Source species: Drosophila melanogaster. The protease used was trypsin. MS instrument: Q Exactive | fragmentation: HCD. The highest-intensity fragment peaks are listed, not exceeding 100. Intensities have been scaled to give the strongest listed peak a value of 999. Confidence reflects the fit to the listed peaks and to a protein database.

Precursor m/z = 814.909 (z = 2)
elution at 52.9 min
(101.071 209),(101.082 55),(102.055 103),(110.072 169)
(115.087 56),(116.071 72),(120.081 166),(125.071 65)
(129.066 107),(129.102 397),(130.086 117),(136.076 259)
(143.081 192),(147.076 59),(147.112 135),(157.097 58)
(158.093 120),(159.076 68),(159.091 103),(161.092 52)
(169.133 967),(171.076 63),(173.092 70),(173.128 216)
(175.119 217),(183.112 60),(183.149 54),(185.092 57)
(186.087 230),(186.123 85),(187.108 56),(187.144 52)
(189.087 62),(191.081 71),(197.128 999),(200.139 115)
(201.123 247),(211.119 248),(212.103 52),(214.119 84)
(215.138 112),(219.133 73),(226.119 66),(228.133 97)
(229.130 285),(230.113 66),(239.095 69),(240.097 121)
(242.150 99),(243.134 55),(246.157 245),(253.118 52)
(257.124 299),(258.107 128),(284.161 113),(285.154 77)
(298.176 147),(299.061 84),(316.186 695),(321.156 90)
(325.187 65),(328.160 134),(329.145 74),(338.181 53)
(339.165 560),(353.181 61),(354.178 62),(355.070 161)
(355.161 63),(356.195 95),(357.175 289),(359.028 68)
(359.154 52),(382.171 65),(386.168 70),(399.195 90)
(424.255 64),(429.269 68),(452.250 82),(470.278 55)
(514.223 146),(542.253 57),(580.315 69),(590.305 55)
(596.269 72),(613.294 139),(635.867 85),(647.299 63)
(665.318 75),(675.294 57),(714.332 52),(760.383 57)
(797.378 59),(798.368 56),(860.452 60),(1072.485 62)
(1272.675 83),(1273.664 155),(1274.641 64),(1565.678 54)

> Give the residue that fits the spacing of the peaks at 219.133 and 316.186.
A difference of 97.053 is observed; it matches proline (P), residue mass 97.053.

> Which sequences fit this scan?
NAAAADVTTQEQLPVT
How sure: 99%

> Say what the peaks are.
ion	m/z
y2	219.13
y3	316.19
y4	429.27
b2	186.09
b3	257.12
b4	328.16
b5	399.20
b6	514.22
b7	613.29
b8	714.33
b11	1072.49
y1-H2O	102.06
y2-H2O	201.12
y3-H2O	298.18
b3-NH3	240.10
b5-NH3	382.17
b7-NH3	596.27
b9-H2O	797.38
b9-NH3	798.37
a2	158.09
a3	229.13
int(AAA)	214.12
int(AAD)	258.11
int(AAAA)	285.15
int(AAAD)	329.15
int(AADV)	357.18
int(TQE)	359.15
int(QEQ)	386.17
imm. Q	101.07